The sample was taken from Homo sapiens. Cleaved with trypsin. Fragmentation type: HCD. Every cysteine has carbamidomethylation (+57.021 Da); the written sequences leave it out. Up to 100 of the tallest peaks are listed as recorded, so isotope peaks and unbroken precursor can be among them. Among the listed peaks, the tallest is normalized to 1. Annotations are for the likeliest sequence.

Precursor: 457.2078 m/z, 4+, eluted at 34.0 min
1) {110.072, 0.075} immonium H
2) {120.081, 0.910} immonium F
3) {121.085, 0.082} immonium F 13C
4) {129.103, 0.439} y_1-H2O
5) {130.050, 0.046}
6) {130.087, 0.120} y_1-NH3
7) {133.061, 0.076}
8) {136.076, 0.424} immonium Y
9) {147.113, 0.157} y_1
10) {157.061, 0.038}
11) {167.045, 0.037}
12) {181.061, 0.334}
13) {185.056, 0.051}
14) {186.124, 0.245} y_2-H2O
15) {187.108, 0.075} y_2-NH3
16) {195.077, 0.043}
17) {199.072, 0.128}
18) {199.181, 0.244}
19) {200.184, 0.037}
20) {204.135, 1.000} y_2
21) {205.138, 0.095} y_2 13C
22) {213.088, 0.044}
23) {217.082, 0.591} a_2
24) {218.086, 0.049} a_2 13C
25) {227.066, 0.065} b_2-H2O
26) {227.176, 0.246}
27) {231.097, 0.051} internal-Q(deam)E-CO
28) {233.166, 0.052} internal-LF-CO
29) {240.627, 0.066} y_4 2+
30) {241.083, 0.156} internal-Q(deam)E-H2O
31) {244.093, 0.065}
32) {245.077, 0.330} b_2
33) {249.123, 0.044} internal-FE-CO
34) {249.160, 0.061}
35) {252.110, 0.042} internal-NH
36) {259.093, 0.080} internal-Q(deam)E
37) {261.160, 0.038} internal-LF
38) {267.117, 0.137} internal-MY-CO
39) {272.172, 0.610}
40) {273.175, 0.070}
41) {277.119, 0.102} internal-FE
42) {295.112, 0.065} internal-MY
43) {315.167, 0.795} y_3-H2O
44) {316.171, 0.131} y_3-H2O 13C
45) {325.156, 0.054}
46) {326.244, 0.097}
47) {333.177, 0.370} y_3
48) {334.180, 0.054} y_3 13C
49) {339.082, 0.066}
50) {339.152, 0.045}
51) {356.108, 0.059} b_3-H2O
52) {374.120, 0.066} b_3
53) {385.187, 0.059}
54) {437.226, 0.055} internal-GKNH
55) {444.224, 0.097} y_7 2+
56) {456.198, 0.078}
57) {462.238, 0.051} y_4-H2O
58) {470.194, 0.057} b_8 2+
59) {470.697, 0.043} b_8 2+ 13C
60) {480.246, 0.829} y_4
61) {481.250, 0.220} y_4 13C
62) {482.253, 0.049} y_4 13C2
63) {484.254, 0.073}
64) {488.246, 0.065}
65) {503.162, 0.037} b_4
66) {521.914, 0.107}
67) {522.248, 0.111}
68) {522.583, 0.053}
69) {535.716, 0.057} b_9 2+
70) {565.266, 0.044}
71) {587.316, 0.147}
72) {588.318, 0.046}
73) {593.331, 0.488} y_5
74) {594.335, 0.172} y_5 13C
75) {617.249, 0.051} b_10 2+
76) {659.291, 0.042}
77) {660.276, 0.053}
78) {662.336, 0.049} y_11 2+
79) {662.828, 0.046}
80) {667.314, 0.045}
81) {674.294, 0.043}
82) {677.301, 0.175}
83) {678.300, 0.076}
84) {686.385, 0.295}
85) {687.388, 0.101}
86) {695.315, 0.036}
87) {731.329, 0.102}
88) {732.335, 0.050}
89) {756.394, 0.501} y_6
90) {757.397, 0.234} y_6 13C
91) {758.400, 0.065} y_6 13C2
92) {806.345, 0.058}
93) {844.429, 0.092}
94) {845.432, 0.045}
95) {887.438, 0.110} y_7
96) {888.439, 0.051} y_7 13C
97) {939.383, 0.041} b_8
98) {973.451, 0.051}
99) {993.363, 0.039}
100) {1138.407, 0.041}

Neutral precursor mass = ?
That works out to 1824.802 Da: (m/z − 1.00728) × 4.

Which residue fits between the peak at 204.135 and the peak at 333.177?
Spacing 129.042 -> glutamate (E), residue mass 129.043.

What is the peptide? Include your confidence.
1) DQ(deam)EEGKNHMYLFEGK, probability 98%